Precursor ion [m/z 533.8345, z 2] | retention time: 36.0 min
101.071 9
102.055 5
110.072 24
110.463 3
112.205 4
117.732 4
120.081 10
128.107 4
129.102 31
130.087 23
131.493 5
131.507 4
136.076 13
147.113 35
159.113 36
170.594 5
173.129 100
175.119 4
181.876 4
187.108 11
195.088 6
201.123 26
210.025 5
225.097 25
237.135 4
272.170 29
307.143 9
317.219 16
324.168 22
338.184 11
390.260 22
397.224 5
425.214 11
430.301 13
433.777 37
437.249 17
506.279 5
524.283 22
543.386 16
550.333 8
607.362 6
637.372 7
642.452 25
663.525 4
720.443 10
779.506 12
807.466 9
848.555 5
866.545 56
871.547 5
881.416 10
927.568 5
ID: TVSHVIIGLK (near certain, 99%)
Elemental formula: C49H87N13O13
Cleavages seen: 8 of 9
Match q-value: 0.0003
Observed mass: 1065.654 Da
Ion assignments:
173.129: a2
866.545: y8
433.777: y8^2
159.113: int. VS-28
147.113: y1
129.102: y1-18
201.123: b2
225.097: int. SH
642.452: y6
110.072: imm H
130.087: y1-17
390.260: y7^2
324.168: int. VSH
524.283: b5
437.249: int. SHVI
317.219: y3
543.386: y5
430.301: y4
779.506: y7
425.214: b4
187.108: int. VS
807.466: b8
637.372: b6
237.135: int. HV

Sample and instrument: The protease here was trypsin. Recorded with HCD fragmentation (instrument: Q Exactive).